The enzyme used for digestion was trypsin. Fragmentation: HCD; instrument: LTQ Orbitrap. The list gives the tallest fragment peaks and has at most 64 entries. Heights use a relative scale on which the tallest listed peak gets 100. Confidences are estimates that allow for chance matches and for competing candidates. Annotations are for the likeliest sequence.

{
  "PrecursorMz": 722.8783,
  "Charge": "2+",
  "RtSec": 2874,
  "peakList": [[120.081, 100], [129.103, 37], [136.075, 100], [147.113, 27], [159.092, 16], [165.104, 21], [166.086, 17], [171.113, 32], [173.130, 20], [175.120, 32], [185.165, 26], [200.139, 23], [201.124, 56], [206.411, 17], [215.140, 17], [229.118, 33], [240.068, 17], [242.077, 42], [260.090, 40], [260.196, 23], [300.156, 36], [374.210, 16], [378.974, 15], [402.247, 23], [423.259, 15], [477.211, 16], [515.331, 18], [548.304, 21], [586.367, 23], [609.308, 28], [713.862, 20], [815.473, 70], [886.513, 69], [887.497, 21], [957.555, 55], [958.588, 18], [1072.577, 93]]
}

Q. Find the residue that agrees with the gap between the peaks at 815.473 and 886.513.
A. The distance between the peaks is 71.040, which fits the residue mass of alanine (A), 71.037.

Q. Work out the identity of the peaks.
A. 175.12: y1 +R; 402.25: y3 +LN; 515.33: y4 +L; 586.37: y5 +A; 815.47: y7 +TQ; 886.51: y8 +A; 957.56: y9 +A; 1072.58: y10 +D; 260.09: b3 +GSD; 242.08: b3-H2O; 713.86: p-H2O 2+; 300.16: int LDA

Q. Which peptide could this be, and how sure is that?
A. GSDLDAATQALLNR
Chance of being right: 99%

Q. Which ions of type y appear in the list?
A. y1, y3, y4, y5, y7, y8, y9 and y10.

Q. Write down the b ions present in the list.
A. b3.

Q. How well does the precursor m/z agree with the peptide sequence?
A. Calculation gives m/z 722.8732, hence an error of +7.1 ppm.